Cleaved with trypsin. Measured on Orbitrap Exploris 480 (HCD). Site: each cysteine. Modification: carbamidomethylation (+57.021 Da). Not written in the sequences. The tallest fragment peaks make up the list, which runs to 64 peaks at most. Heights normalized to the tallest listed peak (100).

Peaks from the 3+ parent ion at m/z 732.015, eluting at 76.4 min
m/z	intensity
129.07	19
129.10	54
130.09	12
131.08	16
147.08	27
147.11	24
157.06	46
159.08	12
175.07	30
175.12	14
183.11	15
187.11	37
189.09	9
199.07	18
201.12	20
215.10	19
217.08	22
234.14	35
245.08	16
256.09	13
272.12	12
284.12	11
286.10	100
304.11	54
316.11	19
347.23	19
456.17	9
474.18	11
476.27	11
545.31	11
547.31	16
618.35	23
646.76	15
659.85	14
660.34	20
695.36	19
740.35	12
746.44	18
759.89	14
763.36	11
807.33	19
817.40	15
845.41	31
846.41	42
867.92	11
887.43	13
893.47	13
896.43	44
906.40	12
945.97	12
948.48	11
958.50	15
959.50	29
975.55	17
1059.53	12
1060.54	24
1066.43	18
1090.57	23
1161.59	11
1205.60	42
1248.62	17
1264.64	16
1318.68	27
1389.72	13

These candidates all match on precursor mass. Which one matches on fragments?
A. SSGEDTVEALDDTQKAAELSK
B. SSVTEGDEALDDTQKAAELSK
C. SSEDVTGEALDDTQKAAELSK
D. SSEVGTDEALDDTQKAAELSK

The answer is D, SSEVGTDEALDDTQKAAELSK.

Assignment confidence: 0.99
Marked peaks:
129.10 y1-H2O
130.09 y1-NH3
131.08 int. GT-CO
147.08 a2
147.11 y1
157.06 b2-H2O
159.08 int. GT
175.07 b2
183.11 int. LS-H2O
189.09 int. SE-CO
199.07 int. SE-H2O
201.12 int. LS
217.08 int. SE
234.14 y2
245.08 int. DE
272.12 int. AAE
286.10 b3-H2O
304.11 b3
316.11 int. DEA
347.23 y3
476.27 y4
547.31 y5
618.35 y6
659.85 y12^2
695.36 y13^2
746.44 y7
759.89 y14^2
817.40 y15^2
867.92 y16^2
887.43 y17-H2O^2
896.43 y17^2
945.97 y18^2
975.55 y9
1090.57 y10
1205.60 y11
1318.68 y12
1389.72 y13